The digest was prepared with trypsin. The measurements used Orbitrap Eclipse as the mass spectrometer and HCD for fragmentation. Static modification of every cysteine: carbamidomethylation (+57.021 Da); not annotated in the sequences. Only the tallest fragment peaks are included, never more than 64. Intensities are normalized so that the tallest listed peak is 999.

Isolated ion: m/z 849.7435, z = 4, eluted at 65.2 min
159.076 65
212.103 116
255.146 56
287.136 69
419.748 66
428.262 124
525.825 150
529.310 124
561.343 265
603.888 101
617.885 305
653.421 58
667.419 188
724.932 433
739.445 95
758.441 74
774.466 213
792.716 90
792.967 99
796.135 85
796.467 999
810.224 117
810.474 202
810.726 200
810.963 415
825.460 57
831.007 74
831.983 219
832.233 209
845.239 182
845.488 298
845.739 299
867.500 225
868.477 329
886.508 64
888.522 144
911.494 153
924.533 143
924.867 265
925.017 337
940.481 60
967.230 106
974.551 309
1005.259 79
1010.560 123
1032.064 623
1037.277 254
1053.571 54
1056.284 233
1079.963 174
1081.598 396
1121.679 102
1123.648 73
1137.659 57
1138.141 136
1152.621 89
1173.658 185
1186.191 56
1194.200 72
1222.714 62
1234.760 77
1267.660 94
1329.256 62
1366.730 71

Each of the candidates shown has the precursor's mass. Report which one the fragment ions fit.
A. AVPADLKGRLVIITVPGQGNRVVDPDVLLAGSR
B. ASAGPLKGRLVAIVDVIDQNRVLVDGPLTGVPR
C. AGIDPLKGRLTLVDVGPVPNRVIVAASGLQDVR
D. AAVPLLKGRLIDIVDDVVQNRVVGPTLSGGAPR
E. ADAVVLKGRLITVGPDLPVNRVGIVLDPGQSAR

It is B, ASAGPLKGRLVAIVDVIDQNRVLVDGPLTGVPR. Looking at matched b and y ions, we get 0 for A, 39 for B, 2 for C, 2 for D and 0 for E.

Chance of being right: 99%
Assignments: 796.467 [y8] | 1032.064 [y19++] | 724.932 [b15++] | 810.963 [y15++] | 1081.598 [y20++] | 925.017 [y17++] | 868.477 [y16++] | 974.551 [y18++] | 617.885 [b13++] | 845.739 [precursor-NH3++++ isotope] | 845.488 [precursor-NH3++++] | 924.867 [y26+++ isotope] | 561.343 [b12++] | 1037.277 [y29+++] | 1056.284 [y30+++] | 867.500 [b25+++] | 831.983 [y32++++] | 774.466 [b16++] | 832.233 [y32++++ isotope] | 810.474 [y31++++ isotope] | 810.726 [y31++++ 2nd isotope] | 667.419 [b14++] | 1173.658 [y22++] | 845.239 [precursor-H2O++++] | 1079.963 [y31+++] | 911.494 [y9] | 525.825 [b11++] | 888.522 [b18++] | 924.533 [y26+++] | 1138.141 [y21++] | 529.310 [y5] | 428.262 [y4] | 1010.560 [y10] | 810.224 [y31++++] | 212.103 [b3-H2O] | 967.230 [y27+++] | 1121.679 [b12] | 739.445 [y7] | 796.135 [b23+++] | 1234.760 [b13] | 758.441 [b22+++] | 831.007 [b17++] | 1123.648 [y11] | 287.136 [b4] | 419.748 [b9++] | 159.076 [b2] | 886.508 [b26+++] | 1222.714 [y12] | 1329.256 [b26++] | 255.146 [y2-NH3]